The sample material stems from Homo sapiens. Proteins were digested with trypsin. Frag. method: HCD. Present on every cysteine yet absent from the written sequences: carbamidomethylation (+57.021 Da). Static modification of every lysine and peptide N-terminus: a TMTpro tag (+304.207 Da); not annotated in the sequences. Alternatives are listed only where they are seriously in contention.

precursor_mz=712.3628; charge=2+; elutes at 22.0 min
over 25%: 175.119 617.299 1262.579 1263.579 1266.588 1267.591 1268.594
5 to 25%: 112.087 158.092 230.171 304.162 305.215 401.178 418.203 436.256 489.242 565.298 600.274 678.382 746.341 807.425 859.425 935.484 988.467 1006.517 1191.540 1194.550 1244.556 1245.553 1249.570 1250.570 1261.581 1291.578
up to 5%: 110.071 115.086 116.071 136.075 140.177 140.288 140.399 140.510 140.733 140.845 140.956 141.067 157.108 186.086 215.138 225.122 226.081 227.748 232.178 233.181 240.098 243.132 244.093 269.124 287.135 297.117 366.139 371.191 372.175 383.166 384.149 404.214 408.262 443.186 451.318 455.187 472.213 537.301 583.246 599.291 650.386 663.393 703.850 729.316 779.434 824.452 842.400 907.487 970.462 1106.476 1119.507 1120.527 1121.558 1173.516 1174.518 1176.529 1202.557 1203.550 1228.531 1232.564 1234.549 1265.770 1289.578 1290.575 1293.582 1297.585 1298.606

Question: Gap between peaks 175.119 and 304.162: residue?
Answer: Gap of 129.043 observed, consistent with residue mass 129.043 for glutamate (E).

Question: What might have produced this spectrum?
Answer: MELEQANER
How sure: near certain, 99%

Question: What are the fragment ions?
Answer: 175.119: y1 +R, 304.162: y2 +E, 418.203: y3 +N, 489.242: y4 +A, 617.299: y5 +Q, 746.341: y6 +E, 859.425: y7 +L, 988.467: y8 +E, 436.256: b1 +M, 565.298: b2 +E, 678.382: b3 +L, 807.425: b4 +E, 935.484: b5 +Q, 1006.517: b6 +A, 157.108: y1-H2O, 158.092: y1-NH3, 287.135: y2-NH3, 401.178: y3-NH3, 472.213: y4-NH3, 599.291: y5-H2O, 600.274: y5-NH3, 729.316: y6-NH3, 842.400: y7-NH3, 970.462: y8-H2O, 1232.564: b8-NH3, 408.262: a1, 537.301: a2, 650.386: a3, 779.434: a4, 907.487: a5, 703.850: p-NH3^2, 371.191: internal LEQ, 372.175: internal ELE, 443.186: internal EQAN, 112.087: Imm-R-NH3, 305.215: tag ion